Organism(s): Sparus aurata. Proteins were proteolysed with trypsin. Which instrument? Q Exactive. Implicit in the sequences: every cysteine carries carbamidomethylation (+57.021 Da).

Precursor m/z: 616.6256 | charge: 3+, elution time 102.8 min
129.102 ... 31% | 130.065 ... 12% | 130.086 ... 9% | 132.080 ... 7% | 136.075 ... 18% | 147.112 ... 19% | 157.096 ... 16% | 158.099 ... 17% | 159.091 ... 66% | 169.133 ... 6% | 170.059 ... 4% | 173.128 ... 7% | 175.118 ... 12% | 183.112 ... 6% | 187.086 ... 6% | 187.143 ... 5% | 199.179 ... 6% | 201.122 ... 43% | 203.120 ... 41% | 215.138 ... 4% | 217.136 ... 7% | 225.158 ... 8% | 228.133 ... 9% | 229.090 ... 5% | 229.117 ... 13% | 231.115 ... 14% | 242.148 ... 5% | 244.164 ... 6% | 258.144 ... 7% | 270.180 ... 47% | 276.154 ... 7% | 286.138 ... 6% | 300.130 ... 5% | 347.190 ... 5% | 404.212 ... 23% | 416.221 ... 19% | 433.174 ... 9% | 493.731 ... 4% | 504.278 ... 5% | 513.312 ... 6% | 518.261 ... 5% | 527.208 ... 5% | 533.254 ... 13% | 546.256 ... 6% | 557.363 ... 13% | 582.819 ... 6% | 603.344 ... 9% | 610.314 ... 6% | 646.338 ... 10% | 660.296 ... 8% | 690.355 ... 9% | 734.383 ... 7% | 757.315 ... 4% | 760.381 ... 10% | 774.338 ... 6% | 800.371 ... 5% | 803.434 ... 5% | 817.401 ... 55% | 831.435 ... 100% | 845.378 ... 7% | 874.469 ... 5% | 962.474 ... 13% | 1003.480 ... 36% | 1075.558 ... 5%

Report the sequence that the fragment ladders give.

The precursor, m/z 616.6256 with charge state 3+, has neutral mass 1846.855 Da.

y series read C-terminus first; origin at water plus a proton (19.018):
y1 147.112: +128.094 = K
y2 276.154: +129.042 = E
y3 347.190: +71.036 = A
y4 404.212: +57.022 = G
y5 533.254: +129.042 = E
y6 646.338: +113.084 = L/I
y7 760.381: +114.043 = N
y8 817.401: +57.020 = G
y9 1003.480: +186.079 = W
Spacing between the final y ion and MH+: 844.38 = a gap that this step does not resolve

The b-ion series, read from the N-terminus, with a start of 1.007 (one proton):
b2 231.115: +230.108 = a gap consistent with E + T, or M + V
b4 433.174: +202.059 = a gap consistent with A + M, or D + S
b5 546.256: +113.082 = L/I
b6 660.296: +114.040 = N
b7 774.338: +114.042 = N
b8 845.378: +71.040 = A

Putting the steps together: {230.108}{202.059}LNNAWGNLEGAEK. This is not a full sequence. Read L as L or I.

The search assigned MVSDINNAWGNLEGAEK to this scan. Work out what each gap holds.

The gap of 230.108 is MV, calculated 230.109.
The gap of 202.059 is SD, calculated 202.059.
Whole peptide: calculated 1846.852 Da, measured 1846.855.

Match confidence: confident
Interpreted peaks:
147.112,y1
276.154,y2
347.190,y3
404.212,y4
533.254,y5
646.338,y6
760.381,y7
817.401,y8
1003.480,y9
231.115,b2
433.174,b4
546.256,b5
660.296,b6
774.338,b7
845.378,b8
129.102,y1-H2O
130.086,y1-NH3
258.144,y2-H2O
800.371,y8-NH3
493.731,y9-NH3(2+)
757.315,b7-NH3
203.120,a2
518.261,a5
201.122,internal-DI-CO
228.133,internal-IN
229.090,internal-NN
229.117,internal-DI
300.130,internal-NNA
159.091,immonium W
Probably mixed in: GVLMPMVETVR, charge 2, m/z 616.33; its peaks: b2 157.096, y1 175.118, b3 270.180, y4 504.278, y5 603.344, y6 734.383, y7 831.435, y8 962.474, y9 1075.558